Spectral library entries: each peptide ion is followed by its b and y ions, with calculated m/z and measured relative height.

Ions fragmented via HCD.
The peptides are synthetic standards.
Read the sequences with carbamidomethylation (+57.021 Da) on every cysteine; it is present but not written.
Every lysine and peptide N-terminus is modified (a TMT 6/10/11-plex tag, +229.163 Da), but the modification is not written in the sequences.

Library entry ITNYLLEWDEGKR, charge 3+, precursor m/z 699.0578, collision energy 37
175.119	19	y1
295.203	36	y3(2+)
343.254	25	b1
359.724	100	y4(2+)
417.238	6	y5(2+)
444.302	7	b2
510.277	48	y6(2+)
558.345	30	b3
574.799	8	y7(2+)
589.398	8	y3
631.341	8	y8(2+)
687.883	9	y9(2+)
718.441	17	y4
721.408	46	b4
769.414	7	y10(2+)
826.436	10	y11(2+)
833.468	14	y5
834.492	46	b5
876.960	41	y12(2+)
947.576	22	b6
961.027	20	b12(2+)
1019.547	15	y6
1076.619	27	b7
1148.590	14	y7
1261.674	11	y8
1262.698	8	b8
1374.758	6	y9
1377.725	15	b9
1506.768	3	b10
1537.821	2	y10
1752.912	2	y12

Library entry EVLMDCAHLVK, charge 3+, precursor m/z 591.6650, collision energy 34
359.213	6	b1
363.247	39	y4(2+)
376.276	44	y1
398.766	5	y5(2+)
458.281	9	b2
475.344	100	y2
478.781	16	y6(2+)
536.295	2	y7(2+)
571.365	21	b3
588.428	78	y3
593.283	67	b8(2+)
601.815	2	y8(2+)
649.825	20	b9(2+)
658.357	2	y9(2+)
699.360	6	b10(2+)
702.406	10	b4
707.891	3	y10(2+)
725.487	16	y4
796.524	3	y5
817.433	26	b5
977.463	12	b6
1048.500	27	b7

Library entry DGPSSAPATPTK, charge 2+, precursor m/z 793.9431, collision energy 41
345.197	56	b1
376.276	41	y1
402.219	25	b2
477.323	10	y2
499.271	6	b3
574.376	100	y3
586.303	19	b4
673.335	53	b5
675.424	24	y4
744.373	48	b6
746.461	5	y5
841.425	5	b7
843.514	43	y6
912.462	16	b8
914.551	6	y7
1001.583	2	y8
1013.510	11	b9
1088.615	2	y9
1185.668	1	y10
1242.689	4	y11

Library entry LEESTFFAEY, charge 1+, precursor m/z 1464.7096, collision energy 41
182.081	2	y1
343.254	73	b1
472.297	100	b2
601.339	92	b3
688.371	77	b4
789.419	36	b5
936.488	13	b6
1083.556	4	b7

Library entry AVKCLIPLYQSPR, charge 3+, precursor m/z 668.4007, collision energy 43
175.119	46	y1
272.172	43	y2
301.207	96	b1
359.204	18	y3
379.270	42	b3(2+)
400.276	46	b2
459.286	100	b4(2+)
487.262	10	y4
515.828	85	b5(2+)
572.370	42	b6(2+)
620.896	4	b7(2+)
650.326	21	y5
677.438	4	b8(2+)
757.534	15	b3
802.463	2	y11(2+)
860.462	76	y7
917.564	12	b4
973.547	14	y8
1030.648	9	b5
1086.631	6	y9
1246.661	6	y10

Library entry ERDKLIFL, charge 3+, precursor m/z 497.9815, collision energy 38
132.102	33	y1
258.161	15	b2(2+)
279.170	100	y2
315.674	76	b3(2+)
359.213	18	b1
494.303	15	b4(2+)
550.845	45	b5(2+)
567.366	18	y7(2+)
607.387	48	b6(2+)
630.341	15	b3
680.921	12	b7(2+)
862.596	12	y5
977.623	3	y6